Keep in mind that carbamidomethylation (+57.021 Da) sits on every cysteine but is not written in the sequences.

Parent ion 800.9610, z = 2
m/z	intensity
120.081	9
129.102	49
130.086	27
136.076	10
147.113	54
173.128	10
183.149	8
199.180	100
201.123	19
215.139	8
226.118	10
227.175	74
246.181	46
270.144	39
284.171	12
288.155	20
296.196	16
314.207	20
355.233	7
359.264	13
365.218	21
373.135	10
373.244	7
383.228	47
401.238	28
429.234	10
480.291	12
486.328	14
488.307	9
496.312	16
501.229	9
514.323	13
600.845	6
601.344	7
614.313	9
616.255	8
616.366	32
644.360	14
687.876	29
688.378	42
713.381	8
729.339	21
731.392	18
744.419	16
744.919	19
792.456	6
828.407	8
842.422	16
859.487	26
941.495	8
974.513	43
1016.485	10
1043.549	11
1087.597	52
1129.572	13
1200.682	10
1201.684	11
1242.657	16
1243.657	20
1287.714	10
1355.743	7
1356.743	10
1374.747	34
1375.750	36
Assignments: 129.102 -> y1-H2O, 130.086 -> y1-NH3, 147.113 -> y1, 173.128 -> internal LS-CO, 199.180 -> a2, 201.123 -> internal LS, 227.175 -> b2, 246.181 -> y2, 270.144 -> internal LSS-H2O, 288.155 -> internal LSS, 296.196 -> b3-H2O, 314.207 -> b3, 359.264 -> y3, 373.135 -> internal DGAE, 373.244 -> a4, 383.228 -> b4-H2O, 401.238 -> b4, 429.234 -> internal SILD, 486.328 -> a5, 488.307 -> y4, 496.312 -> b5-H2O, 514.323 -> b5, 600.845 -> y11 2+, 601.344 -> y11 2+ iso1, 616.366 -> y6, 644.360 -> y12 2+, 687.876 -> y13 2+, 688.378 -> y13 2+ iso1, 713.381 -> y7-H2O, 731.392 -> y7, 744.419 -> y14 2+, 744.919 -> y14 2+ iso1, 859.487 -> y8, 974.513 -> y9, 1087.597 -> y10, 1200.682 -> y11, 1201.684 -> y11 iso1, 1242.657 -> b12, 1243.657 -> b12 iso1, 1287.714 -> y12, 1355.743 -> b13, 1356.743 -> y13-H2O, 1374.747 -> y13, 1375.750 -> y13 iso1
Top candidate: ILSSILDKDGAEIVK (99%)
PTMs: none; Chemical formula: C71H125N17O24; Precursor error: -0.6 ppm; Share of listed intensity explained: 84%; Bonds covered: 13 of 14; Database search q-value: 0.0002; Protein: FAD-dependent pyridine nucleotide-disulfide oxidoreductase (Cthe_0200, A3DBW2); Residues: 177-191

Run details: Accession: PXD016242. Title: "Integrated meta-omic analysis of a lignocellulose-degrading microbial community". The sample: organism: SEM1b microbial consortium (Ruminiclostridium thermocellum, Coprothermobacter proteolyticus, Methanothermobacter thermautotrophicus and others); material: cells from culture; medium: spruce cellulose medium; time: 18 h. Digest: trypsin. For these measurements the instrument was Q Exactive and fragmentation was done by HCD.